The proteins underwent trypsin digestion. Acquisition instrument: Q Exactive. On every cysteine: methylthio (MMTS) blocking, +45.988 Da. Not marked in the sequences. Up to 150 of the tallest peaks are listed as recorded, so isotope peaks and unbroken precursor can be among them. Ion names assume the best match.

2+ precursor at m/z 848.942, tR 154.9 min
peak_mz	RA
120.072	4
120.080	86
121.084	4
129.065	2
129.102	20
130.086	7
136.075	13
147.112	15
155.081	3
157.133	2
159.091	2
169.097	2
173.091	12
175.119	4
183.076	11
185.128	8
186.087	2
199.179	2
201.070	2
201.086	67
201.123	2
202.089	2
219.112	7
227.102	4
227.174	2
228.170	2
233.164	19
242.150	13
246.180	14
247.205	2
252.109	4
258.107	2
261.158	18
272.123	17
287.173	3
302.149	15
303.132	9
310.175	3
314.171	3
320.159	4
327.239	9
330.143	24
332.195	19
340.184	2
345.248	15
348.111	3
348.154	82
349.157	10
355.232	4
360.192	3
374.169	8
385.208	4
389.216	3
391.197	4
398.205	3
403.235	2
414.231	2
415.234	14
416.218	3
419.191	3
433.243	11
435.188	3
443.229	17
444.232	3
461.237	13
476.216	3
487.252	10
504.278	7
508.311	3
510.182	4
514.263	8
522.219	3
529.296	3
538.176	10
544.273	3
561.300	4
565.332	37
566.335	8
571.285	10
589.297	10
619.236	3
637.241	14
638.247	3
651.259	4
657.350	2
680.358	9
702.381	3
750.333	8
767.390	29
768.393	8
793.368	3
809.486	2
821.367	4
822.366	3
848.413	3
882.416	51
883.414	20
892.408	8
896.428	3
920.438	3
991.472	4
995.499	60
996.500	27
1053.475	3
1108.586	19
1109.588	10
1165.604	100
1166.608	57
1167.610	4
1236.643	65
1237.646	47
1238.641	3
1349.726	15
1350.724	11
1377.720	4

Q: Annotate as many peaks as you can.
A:
1165.604	y11
120.080	imm F
348.154	b3
201.086	b2
1236.643	y12
995.499	y9
1166.608	y11 iso1
882.416	y8
1237.646	y12 iso1
565.332	y5
767.390	y7
996.500	y9 iso1
330.143	b3-H2O
129.102	y1-H2O
883.414	y8 iso1
233.164	int FL-CO
332.195	int AFL
1108.586	y10
261.158	int FL
443.229	b4-H2O
1349.726	y13
345.248	y3
147.112	y1
246.180	y2
242.150	int LAG
461.237	b4
136.075	imm Y
173.091	a2
183.076	b2-H2O
1350.724	y13 iso1
433.243	a4
349.157	b3 iso1
1109.588	y10 iso1
589.297	b6
571.285	b6-H2O
327.239	y3-H2O
680.358	y6
514.263	b5-H2O
566.335	y5 iso1
185.128	int LA
768.393	y7 iso1
219.112	int AF
130.086	y1-NH3
320.159	a3
1167.610	y11 iso2
561.300	a6
355.232	int LAGL
121.084	imm F iso1
389.216	int FLAG
702.381	b7
1238.641	y12 iso2
435.188	int DGYV
508.311	y4
444.232	b4-H2O iso1
403.235	int AFLA
227.174	int LI
157.133	int LA-CO
202.089	b2 iso1
129.065	int AG
228.170	y2-H2O
199.179	int LI-CO

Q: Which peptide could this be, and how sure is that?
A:
  EAFLAGLIDSDGYVVK	0.99

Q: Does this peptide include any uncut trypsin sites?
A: No, none.

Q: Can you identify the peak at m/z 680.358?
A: The peak at m/z 680.358 belongs to y6, i.e. the last 6 residues (DGYVVK), charge 1+.